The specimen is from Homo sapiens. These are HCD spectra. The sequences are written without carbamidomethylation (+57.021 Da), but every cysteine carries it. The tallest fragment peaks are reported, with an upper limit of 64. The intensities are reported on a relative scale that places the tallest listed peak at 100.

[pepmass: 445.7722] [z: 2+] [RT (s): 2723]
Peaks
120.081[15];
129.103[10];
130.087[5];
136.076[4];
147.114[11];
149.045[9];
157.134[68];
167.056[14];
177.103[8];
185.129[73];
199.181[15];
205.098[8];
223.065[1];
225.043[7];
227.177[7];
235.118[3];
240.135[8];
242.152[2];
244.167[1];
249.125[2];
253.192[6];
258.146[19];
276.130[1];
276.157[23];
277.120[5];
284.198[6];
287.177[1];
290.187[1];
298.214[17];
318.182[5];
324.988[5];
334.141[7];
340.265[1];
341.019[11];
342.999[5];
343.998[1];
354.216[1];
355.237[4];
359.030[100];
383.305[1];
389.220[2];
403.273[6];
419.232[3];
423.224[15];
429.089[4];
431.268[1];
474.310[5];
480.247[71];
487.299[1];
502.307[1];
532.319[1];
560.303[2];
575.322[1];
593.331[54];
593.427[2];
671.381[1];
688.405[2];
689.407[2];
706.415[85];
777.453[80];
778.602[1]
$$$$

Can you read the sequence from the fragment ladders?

With a charge of 2+, the precursor at m/z 445.7722 amounts to 889.530 Da as a neutral molecule.

The y-ion series, read from the C-terminus, with a start of 19.018 (water plus a proton):
y1 147.114: +128.096 = K
y2 276.157: +129.043 = E
y3 423.224: +147.067 = F
y4 480.247: +57.023 = G
y5 593.331: +113.084 = L/I
y6 706.415: +113.084 = L/I
y7 777.453: +71.038 = A
Step from the final y ion to the whole peptide (MH+): 113.08 = L/I

The b ions, taken from the N-terminus, build up from a proton (1.007):
b2 185.129: +184.122 = a mass that would fit A + L/I
b3 298.214: +113.085 = L/I

Sequence matched: IALLGFEK (theoretical mass 889.527 Da). Note that the steps do not separate L from I.

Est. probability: 0.99
Fragment ions:
y1 +K	147.114
y2 +E	276.157
y3 +F	423.224
y4 +G	480.247
y5 +L	593.331
y6 +L	706.415
y7 +A	777.453
b2 +IA	185.129
b3 +L	298.214
y1-H2O	129.103
y1-NH3	130.087
y2-H2O	258.146
y5-H2O	575.322
y6-H2O	688.405
a2	157.134
int(GF-CO)	177.103
int(LL-CO)	199.181
int(GF)	205.098
int(LL)	227.177
int(FE-CO)	249.125
int(FE)	277.120
int(LLG)	284.198
int(LGF)	318.182
int(GFE)	334.141
int(ALLG)	355.237
int(LLGF)	431.268
immonium F	120.081